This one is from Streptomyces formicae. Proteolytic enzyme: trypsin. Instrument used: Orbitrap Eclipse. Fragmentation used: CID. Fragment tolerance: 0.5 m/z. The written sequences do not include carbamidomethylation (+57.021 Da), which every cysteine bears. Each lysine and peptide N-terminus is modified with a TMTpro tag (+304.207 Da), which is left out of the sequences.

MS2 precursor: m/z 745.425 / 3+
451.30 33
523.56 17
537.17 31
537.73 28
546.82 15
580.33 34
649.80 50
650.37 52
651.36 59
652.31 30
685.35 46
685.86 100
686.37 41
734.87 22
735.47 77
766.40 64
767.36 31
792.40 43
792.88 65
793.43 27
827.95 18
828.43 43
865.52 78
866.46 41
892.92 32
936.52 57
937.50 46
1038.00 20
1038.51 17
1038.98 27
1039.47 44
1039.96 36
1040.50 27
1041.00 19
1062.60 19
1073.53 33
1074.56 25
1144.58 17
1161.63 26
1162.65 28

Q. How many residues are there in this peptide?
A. 15 residues in total.

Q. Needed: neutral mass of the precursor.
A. Applying (m/z − 1.00728) × 3 yields 2233.253 Da.

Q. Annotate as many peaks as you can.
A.
ion	m/z
y1 +K	451.30
y2 +E	580.33
y3 +A	651.36
y4 +D	766.40
y5 +V	865.52
y6 +A	936.52
y7 +H	1073.53
y7++	537.17
b7	1062.60
b8 +V	1161.63
b9++ +H	650.37
b10++ +A	685.86
b11++ +V	734.87
b12++ +D	792.88
b13++ +A	828.43
b14++ +E	892.92
y3 iso1	652.31
y4 iso1	767.36
y5 iso1	866.46
y7 iso1	1074.56

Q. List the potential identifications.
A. VTTQNLTVHAVDAEK
Match confidence: near certain

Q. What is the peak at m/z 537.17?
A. mz=537.17; ion=y7++; description=the last 7 residues (HAVDAEK), charge 2+

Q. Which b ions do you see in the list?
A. b7, b8, b9, b10, b11, b12, b13 and b14.

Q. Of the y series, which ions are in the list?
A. y1, y2, y3, y4, y5, y6 and y7.